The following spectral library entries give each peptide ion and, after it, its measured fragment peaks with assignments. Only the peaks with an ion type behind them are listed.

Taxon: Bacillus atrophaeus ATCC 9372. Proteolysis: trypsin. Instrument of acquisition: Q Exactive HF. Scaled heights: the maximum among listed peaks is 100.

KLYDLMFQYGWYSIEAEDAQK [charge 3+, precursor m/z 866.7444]
200.103	8	internal AQ
201.123	12	internal SI
215.139	7	internal IE-CO
216.113	6	internal GW-CO
242.185	6	b2
243.135	8	internal IE
244.107	14	internal GW
258.145	9	y2-NH3
275.170	8	y2
276.132	12	internal FQ
346.211	11	y3
392.180	10	internal LYD
407.171	14	internal MFQ
461.238	27	y4
502.261	5	b4-H2O
520.275	10	b4
590.276	22	y5
633.365	9	b5
661.313	54	y6
723.341	8	b11^2+
764.402	26	b6
772.350	16	y7-H2O
773.343	9	y7-NH3
790.357	78	y7
835.391	6	y14-H2O^2+
848.408	6	b13^2+
903.438	39	y8
911.463	17	b7
972.460	8	y9-H2O
990.473	100	y9
1022.492	7	b8-NH3
1039.527	34	b8
1135.507	9	y10-H2O
1153.532	58	y10
1202.578	15	b9
1259.614	39	b10
1396.616	10	y12
1445.688	21	b11
Chance of being right: 99%